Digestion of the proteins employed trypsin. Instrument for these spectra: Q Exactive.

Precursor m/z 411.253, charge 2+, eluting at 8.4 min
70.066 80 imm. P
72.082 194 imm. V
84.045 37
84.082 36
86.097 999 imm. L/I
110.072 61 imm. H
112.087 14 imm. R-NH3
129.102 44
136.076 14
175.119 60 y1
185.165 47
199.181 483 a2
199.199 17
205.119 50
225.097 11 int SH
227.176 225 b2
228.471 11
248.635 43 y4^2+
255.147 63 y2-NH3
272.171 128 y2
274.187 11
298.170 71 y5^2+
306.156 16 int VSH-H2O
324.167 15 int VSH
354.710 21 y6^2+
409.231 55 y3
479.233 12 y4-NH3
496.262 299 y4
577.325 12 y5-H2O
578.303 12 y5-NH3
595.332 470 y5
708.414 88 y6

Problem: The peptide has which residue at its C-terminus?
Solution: Arginine (R)

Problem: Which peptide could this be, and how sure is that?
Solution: LLVSHPR - 99%

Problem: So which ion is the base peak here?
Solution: The signal at m/z 86.097 corresponds to imm. L/I, namely the immonium ion of leucine or isoleucine.

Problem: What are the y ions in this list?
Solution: y1, y2, y3, y4, y5 and y6.

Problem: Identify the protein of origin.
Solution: Lipoprotein (MXAN_3103, Q1D7R7), residues 274 to 280.